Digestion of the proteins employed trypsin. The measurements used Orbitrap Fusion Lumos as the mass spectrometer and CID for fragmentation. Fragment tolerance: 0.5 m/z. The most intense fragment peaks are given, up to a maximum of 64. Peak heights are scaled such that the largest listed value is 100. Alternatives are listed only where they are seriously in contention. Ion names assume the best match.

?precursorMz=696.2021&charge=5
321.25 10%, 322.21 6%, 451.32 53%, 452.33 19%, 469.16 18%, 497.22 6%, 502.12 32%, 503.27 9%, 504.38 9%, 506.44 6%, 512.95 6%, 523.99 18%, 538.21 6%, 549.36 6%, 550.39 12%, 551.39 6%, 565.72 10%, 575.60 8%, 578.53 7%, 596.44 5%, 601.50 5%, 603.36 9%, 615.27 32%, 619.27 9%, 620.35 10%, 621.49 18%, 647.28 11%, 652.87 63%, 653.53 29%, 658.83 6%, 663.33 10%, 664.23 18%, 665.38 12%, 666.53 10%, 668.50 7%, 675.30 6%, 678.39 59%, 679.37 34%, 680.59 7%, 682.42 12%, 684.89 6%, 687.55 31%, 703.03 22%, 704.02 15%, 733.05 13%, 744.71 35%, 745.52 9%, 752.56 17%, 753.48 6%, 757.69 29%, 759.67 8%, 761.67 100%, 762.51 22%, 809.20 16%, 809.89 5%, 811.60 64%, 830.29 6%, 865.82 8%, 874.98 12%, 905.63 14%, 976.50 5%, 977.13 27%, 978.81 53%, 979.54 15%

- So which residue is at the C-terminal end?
  Lysine, symbol K.

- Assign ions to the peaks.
  y_1 at 451.32, y_1 M+1 at 452.33, y_7++ at 523.99, y_2 at 550.39, y_2 M+1 at 551.39, b_5++ at 575.60, y_15+++ at 652.87, b_7++ at 668.50, y_11++ at 744.71, b_9++ at 761.67, y_12++ at 809.20, y_15++ at 978.81

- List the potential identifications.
  [TMTpro]-LK[TMTpro]GEIDASVPELEGDLRGPQVDVK[TMTpro] 99%

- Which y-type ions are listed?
  y1, y2, y7, y11, y12 and y15.

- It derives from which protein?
  Neuroblast differentiation-associated protein AHNAK (AHNAK, Q09666), residues 1795 to 1818.

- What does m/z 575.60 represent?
  At m/z 575.60: b_5++, corresponding to the first 5 residues (LKGEI), charge 2+.